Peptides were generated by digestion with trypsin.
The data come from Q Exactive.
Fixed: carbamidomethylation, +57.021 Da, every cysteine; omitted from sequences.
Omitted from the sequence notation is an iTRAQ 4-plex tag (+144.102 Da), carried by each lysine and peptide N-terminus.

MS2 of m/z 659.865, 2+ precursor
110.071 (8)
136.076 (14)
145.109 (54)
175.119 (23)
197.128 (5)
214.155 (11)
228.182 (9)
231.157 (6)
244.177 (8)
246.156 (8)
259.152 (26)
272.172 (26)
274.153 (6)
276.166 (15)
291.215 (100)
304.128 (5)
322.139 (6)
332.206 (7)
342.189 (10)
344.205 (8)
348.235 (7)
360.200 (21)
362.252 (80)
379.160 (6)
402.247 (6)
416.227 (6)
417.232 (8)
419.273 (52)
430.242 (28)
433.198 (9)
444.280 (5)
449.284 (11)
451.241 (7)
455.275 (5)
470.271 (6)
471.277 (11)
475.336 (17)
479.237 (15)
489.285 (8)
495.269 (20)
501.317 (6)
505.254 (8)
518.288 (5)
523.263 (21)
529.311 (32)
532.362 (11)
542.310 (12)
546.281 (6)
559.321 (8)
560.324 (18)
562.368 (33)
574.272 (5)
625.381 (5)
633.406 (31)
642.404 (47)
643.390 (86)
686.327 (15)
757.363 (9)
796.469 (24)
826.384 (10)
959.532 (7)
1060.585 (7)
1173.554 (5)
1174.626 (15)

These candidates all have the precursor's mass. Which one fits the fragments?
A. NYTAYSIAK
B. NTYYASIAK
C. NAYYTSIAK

Candidate B: NTYYASIAK. In terms of matched b and y ions, the counts are 9 for A, 13 for B and 9 for C.

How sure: high
Peaks accounted for: 291.215 y1, 362.252 y2, 475.336 y3, 562.368 y4, 633.406 y5, 796.469 y6, 959.532 y7, 1060.585 y8, 259.152 b1, 360.200 b2, 523.263 b3, 686.327 b4, 757.363 b5, 342.189 b2-H2O, 505.254 b3-H2O, 826.384 b6-H2O, 231.157 a1, 332.206 a2, 495.269 a3, 304.128 YAS-H2O internal, 322.139 YAS internal, 136.076 immonium Y, 145.109 cleaved tag